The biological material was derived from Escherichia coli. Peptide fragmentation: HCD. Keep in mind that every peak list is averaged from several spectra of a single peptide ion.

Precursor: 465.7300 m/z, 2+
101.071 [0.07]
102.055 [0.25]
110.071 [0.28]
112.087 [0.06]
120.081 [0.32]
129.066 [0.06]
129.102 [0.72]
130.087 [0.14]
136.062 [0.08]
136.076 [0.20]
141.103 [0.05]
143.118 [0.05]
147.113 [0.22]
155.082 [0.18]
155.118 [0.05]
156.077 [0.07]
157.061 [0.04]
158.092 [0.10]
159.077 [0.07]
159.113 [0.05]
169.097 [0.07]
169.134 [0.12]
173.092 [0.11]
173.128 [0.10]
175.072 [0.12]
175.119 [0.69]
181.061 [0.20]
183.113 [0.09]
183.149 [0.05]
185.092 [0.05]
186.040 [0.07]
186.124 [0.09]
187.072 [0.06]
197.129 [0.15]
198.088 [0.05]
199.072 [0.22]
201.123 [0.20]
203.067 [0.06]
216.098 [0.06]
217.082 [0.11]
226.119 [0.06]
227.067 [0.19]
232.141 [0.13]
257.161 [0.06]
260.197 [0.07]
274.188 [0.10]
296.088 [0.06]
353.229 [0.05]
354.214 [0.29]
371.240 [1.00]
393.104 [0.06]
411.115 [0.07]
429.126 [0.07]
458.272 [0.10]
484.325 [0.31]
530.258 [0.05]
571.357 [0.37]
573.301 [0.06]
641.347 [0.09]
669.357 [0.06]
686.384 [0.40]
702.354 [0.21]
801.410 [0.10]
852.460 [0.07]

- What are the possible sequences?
  EDN(deam)SLPVR
Probability: 0.99

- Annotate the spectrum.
  y1 175.119, y2 274.188, y3 371.240, y4 484.325, y5 571.357, y6 686.384, y7 801.410, y1-NH3 158.092, y2-NH3 257.161, y3-H2O 353.229, y3-NH3 354.214, y6-NH3 669.357, b2-H2O 227.067, b4-H2O 429.126, a1 102.055, a2 217.082, int PV-CO 169.134, int SL-CO 173.128, int N(deam)S-CO 175.072, int SL-H2O 183.113, int PV 197.129, int SL 201.123, int N(deam)S 203.067, imm(R-NH3) 112.087